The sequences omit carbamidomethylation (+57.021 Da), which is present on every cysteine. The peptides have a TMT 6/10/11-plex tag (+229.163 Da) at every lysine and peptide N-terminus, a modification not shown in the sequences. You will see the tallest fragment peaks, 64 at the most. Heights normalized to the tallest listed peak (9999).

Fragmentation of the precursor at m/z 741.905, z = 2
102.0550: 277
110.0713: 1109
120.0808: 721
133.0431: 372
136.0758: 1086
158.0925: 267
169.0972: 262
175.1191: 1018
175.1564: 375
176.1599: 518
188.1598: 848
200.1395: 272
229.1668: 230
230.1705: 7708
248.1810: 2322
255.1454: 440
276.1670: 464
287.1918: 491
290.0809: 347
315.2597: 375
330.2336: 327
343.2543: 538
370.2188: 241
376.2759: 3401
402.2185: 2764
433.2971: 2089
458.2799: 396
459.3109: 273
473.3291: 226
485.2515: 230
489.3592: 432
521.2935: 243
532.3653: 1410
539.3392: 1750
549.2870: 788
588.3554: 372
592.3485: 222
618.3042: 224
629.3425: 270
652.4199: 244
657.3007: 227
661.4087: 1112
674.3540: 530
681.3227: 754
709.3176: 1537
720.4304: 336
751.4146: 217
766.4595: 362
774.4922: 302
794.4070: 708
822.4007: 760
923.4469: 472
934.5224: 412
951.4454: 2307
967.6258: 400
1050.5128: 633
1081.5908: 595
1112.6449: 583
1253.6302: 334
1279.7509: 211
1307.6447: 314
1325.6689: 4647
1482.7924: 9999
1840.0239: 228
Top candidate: GDFCIEVGK (99%)
Modified residues: only the fixed ones; Calculated monoisotopic mass: 1481.7954 Da; Intensity explained: 47%; Backbone bonds with an ion: 8 of 8; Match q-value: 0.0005; Organism: Homo sapiens; Neutral mass: 1481.795 Da; Residues the ladder does not order: none
Matched peaks:
230.1705 → tag ion
376.2759 → y1
402.2185 → b2
951.4454 → b6
433.2971 → y2
709.3176 → b4
532.3653 → y3
661.4087 → y4
549.2870 → b3
822.4007 → b5
681.3227 → a4
120.0808 → imm F
794.4070 → a5
1050.5128 → b7
1081.5908 → y7
287.1918 → b1
923.4469 → a6
934.5224 → y6
133.0431 → imm C(cam)
774.4922 → y5
102.0550 → imm E
521.2935 → a3

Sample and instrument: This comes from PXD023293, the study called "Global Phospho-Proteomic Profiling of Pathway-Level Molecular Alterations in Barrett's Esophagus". Sample: Homo sapiens. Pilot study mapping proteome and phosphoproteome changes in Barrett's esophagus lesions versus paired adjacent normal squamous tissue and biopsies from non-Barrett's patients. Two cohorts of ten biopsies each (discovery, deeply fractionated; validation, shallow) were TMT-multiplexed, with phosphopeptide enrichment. Digest: trypsin. Spectrometer: Q Exactive HF-X. Fragment m/z values are singly charged equivalents where a charge could be assigned, and as recorded otherwise.